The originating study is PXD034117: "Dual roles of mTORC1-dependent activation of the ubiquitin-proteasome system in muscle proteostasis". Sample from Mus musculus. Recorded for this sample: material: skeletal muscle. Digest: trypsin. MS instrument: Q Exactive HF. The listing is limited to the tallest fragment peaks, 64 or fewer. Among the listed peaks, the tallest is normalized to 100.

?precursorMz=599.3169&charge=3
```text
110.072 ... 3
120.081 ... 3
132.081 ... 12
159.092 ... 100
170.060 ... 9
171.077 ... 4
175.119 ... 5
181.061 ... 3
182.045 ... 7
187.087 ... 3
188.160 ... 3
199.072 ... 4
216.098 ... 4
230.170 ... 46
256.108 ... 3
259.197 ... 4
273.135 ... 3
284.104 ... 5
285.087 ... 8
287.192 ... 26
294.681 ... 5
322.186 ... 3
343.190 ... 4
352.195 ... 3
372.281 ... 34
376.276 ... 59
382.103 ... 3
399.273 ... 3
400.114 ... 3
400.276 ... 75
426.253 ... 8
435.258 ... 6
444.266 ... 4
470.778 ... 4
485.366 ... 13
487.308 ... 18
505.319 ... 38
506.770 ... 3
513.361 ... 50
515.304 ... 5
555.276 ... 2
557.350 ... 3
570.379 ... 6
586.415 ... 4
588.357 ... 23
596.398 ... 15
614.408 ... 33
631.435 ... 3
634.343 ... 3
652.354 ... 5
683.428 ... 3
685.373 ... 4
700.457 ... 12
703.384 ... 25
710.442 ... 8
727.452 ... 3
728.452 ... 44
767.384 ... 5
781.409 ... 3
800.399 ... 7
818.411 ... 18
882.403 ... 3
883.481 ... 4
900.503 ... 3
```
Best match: [TMT6plex]-GIITNWDDM[Oxidation]EK[TMT6plex]
Reliability: 99%
Mods: a TMT 6/10/11-plex tag on the N-terminus, oxidation on M9 and a TMT 6/10/11-plex tag on K11 | Elemental formula: C73[13C]8H128N16[15N]2O25S | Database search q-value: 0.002 | Observed mass: 1794.929 Da | Termini: one end was not made by the enzyme | Stretches of unproven order: none
Fragment assignments: 159.092 -> imm(W), 400.276 -> b2, 376.276 -> y1, 513.361 -> b3, 230.170 -> tag ion, 728.452 -> b5, 505.319 -> y2, 372.281 -> a2, 614.408 -> b4, 287.192 -> b1, 703.384 -> y4-CH4SO, 588.357 -> y3-CH4SO, 487.308 -> y2-H2O, 818.411 -> y5-CH4SO, 596.398 -> b4-H2O, 485.366 -> a3, 700.457 -> a5, 710.442 -> b5-H2O, 767.384 -> y4, 652.354 -> y3, 586.415 -> a4, 259.197 -> a1, 216.098 -> int. TN, 634.343 -> y3-H2O, 882.403 -> y5